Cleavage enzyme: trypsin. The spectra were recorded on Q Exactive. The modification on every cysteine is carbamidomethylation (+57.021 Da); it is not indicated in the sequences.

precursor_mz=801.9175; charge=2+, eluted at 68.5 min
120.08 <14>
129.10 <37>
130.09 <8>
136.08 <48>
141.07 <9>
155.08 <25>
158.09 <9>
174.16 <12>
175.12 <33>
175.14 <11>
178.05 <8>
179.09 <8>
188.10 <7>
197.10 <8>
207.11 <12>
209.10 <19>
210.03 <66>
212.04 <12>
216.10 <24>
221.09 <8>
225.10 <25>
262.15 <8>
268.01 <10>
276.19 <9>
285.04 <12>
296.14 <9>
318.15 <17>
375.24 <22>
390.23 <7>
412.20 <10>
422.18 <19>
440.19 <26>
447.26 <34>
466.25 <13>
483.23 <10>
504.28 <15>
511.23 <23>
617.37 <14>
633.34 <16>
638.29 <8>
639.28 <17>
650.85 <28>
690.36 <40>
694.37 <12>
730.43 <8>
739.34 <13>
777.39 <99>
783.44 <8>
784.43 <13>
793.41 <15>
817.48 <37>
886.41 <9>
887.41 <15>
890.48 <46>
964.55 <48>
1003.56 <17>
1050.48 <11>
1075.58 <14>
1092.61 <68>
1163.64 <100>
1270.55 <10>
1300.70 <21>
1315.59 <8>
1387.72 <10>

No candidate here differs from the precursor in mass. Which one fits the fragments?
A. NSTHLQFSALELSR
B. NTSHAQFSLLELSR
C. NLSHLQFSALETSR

NTSHAQFSLLELSR, listed as B. Totals of matched b and y ions: 9 for A, 17 for B and 2 for C.

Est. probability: 0.99
Annotation: 175.12: y1 +R, 262.15: y2 +S, 375.24: y3 +L, 504.28: y4 +E, 617.37: y5 +L, 817.48: y7 +SL, 964.55: y8 +F, 1092.61: y9 +Q, 1163.64: y10 +A, 1300.70: y11 +H, 650.85: y11++, 1387.72: y12 +S, 694.37: y12++, 216.10: b2 +NT, 440.19: b4 +SH, 511.23: b5 +A, 639.28: b6 +Q, 158.09: y1-NH3, 1075.58: y9-NH3, 422.18: b4-H2O, 188.10: a2, 412.20: a4, 483.23: a5, 793.41: prec-NH3++, 197.10: SH-CO internal, 209.10: HA internal, 225.10: SH internal, 296.14: SHA internal, 120.08: F immonium